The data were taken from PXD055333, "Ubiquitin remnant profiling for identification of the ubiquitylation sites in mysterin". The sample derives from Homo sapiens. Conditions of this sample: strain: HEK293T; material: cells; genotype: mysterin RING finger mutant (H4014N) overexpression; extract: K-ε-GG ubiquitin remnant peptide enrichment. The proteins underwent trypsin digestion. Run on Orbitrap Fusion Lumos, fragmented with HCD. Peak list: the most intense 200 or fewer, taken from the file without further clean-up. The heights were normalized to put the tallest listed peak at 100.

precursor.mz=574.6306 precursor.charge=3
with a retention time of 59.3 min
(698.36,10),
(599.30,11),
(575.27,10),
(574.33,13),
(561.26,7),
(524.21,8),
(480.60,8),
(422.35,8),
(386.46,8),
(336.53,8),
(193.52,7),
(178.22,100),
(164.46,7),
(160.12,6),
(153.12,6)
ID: HIK(gg)TGEPFVFNYR, tentative
Precursor neutral mass: 1720.870 Da
Assigned peaks:
- 599.30: y4
- 698.36: y5